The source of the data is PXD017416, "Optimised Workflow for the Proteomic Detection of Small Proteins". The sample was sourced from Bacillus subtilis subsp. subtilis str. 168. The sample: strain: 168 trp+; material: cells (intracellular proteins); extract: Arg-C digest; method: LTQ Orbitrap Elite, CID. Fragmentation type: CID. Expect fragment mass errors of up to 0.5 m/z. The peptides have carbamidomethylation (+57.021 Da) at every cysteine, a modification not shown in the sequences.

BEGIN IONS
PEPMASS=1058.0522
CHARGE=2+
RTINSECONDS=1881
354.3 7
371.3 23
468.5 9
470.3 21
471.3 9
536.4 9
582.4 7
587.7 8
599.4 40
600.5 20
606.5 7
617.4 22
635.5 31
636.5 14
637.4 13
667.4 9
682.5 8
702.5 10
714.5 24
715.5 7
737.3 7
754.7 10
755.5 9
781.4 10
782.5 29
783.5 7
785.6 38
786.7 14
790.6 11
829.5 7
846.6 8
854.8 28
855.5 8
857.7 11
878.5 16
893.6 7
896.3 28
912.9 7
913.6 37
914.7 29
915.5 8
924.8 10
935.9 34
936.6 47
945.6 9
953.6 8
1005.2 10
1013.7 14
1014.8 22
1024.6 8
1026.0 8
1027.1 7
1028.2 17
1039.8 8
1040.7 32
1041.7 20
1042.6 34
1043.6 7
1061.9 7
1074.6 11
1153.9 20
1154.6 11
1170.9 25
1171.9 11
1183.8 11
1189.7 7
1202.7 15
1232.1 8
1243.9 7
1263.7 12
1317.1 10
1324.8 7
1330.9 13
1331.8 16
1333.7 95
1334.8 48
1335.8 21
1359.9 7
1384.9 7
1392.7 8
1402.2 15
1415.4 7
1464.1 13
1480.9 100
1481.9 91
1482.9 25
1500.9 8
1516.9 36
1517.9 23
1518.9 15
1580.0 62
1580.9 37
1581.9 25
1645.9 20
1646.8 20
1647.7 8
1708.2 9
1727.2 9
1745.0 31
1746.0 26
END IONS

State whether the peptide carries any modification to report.
No, there is none to report.

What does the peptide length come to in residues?
It has 17 residues.

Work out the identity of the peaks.
* 354.3 = y3-17
* 371.3 = y3
* 470.3 = y4
* 471.3 = y4+i
* 536.4 = b4
* 582.4 = y5-17
* 599.4 = y5
* 600.5 = y5+i
* 617.4 = b5-18
* 635.5 = b5
* 636.5 = b5+i
* 667.4 = y11^2
* 714.5 = y6
* 715.5 = y6+i
* 782.5 = b6
* 783.5 = b6+i
* 785.6 = y7
* 786.7 = y7+i
* 790.6 = y13^2
* 854.8 = y14^2
* 913.6 = y8
* 935.9 = y15^2
* 945.6 = b7
* 1024.6 = y9-18
* 1042.6 = y9
* 1043.6 = y9+i
* 1170.9 = y10
* 1171.9 = y10+i
* 1202.7 = b9
* 1330.9 = b10
* 1333.7 = y11
* 1334.8 = y11+i
* 1384.9 = b11-17
* 1480.9 = y12
* 1481.9 = y12+i
* 1516.9 = b12
* 1517.9 = b12+i
* 1580.0 = y13
* 1580.9 = y13+i
* 1645.9 = b13
* 1646.8 = b13+i
* 1745.0 = b14
* 1746.0 = b14+i

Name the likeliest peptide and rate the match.
  MIYKVFYQEKADEVPVR - near certain, 99%

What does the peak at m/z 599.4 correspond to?
You are looking at y5 at m/z 599.4, which corresponds to the last 5 residues (EVPVR), charge 1+.

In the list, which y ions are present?
y3, y4, y5, y6, y7, y8, y9, y10, y11, y12, y13, y14 and y15.